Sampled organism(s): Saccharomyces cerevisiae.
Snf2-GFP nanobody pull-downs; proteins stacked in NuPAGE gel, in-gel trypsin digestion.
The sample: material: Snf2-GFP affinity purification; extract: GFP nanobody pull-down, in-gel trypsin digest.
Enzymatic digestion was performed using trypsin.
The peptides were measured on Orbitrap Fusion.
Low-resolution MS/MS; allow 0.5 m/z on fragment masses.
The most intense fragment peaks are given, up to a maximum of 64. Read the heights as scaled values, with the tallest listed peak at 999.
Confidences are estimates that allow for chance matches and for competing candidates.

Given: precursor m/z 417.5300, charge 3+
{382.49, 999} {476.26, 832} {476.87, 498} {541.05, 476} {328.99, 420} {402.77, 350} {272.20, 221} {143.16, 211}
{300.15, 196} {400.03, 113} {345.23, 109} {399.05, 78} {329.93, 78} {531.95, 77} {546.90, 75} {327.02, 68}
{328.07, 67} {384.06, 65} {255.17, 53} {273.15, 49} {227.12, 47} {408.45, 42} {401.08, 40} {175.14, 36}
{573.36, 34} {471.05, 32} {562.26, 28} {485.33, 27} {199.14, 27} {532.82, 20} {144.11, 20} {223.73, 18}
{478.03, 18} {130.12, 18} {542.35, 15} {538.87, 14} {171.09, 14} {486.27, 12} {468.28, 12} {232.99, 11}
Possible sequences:
* (cam)-LEFDQDRDR | 0.80
Identified fragments:
a1: 143.16
y1: 175.14
b2: 300.15
y5++: 345.23
y6++: 402.77
y7++: 476.26
y8++: 541.05
b4: 562.26